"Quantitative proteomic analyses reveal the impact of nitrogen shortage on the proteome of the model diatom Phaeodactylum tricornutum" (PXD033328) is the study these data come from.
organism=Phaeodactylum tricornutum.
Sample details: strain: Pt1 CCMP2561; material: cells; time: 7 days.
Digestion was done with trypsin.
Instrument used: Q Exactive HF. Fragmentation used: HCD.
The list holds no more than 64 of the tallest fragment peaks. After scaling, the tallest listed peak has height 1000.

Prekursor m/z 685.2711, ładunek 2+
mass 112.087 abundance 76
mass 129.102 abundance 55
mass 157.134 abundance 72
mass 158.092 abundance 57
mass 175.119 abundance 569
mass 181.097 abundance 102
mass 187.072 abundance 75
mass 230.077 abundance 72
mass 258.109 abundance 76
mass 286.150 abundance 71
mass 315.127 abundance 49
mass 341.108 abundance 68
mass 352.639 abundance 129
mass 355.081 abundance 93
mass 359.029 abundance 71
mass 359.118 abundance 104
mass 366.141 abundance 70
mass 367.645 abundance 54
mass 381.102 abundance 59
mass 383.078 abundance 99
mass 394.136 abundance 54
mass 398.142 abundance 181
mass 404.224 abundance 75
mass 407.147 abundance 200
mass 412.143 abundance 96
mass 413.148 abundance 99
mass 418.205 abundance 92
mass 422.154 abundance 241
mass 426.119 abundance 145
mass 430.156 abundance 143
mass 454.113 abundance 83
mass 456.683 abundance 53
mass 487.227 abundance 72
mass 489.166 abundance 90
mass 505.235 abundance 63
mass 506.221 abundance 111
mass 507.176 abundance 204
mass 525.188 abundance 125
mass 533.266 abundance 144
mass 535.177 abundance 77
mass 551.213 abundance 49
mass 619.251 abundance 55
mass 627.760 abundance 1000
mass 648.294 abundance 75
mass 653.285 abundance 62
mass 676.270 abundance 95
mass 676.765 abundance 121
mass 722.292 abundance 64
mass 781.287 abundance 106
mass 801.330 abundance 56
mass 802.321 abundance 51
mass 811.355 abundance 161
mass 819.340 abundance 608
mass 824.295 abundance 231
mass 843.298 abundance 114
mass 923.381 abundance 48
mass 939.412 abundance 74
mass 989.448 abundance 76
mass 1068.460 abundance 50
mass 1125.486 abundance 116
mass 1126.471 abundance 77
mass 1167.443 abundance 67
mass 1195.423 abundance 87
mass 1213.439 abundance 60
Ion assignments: 175.119 y1 +R | 418.205 y4 +GGE | 505.235 y5 +S | 722.292 y7 +GC(+57.02) | 819.340 y8 +P | 989.448 y10 +AV | 627.760 y13(2+) +GGE(+21.98) | 230.077 b3 +DGG | 381.102 b4 +E(+21.98) | 551.213 b6 +AV | 1195.423 b13 | 158.092 y1-NH3 | 286.150 y2-H2O | 487.227 y5-H2O | 352.639 y7-H2O(2+) | 801.330 y8-H2O | 802.321 y8-NH3 | 619.251 y13-NH3(2+) | 676.270 precursor-H2O(2+) | 676.765 precursor-NH3(2+) | 187.072 int(GE) | 112.087 imm(R-NH3)
Candidate peptides: {"DGGEAVPGC(+57.02)SGGER, carrying a sodium ion in place of a proton (+21.982 Da) at an undetermined site": "fairly confident, 90%"}
Observed mass: 1368.528 Da